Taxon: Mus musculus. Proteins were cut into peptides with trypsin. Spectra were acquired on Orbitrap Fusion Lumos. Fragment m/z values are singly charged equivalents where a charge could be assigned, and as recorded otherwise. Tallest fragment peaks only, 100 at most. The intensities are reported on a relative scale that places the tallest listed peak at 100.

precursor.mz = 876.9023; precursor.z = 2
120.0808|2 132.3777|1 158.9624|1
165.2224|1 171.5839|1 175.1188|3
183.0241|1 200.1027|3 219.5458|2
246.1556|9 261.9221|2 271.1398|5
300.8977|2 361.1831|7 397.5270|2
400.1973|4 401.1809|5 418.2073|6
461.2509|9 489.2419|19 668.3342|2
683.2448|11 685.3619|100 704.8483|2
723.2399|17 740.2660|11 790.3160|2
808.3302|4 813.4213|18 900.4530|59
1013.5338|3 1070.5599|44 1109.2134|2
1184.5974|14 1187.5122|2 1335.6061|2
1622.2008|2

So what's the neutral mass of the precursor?
The calculation (m/z − 1.00728) × 2 returns 1751.790 Da.

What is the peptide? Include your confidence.
QAAFC(+47.98)NGLSQPVQDAR
ID confidence: good, 90%
Not ruled out: n/a

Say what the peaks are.
685.36 -> y6, 900.45 -> y8, 1070.56 -> y10, 489.24 -> y4, 813.42 -> y7, 723.24 -> b7-NH3, 1184.60 -> y11, 740.27 -> b7, 683.24 -> b6, 246.16 -> y2, 361.18 -> y3, 418.21 -> b4, 271.14 -> b3, 401.18 -> b4-NH3, 400.20 -> b4-H2O, 1013.53 -> y9, 200.10 -> b2, 175.12 -> y1, 668.33 -> y6-NH3, 120.08 -> immonium F, 1335.61 -> y12

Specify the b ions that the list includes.
b2, b3, b4, b6 and b7.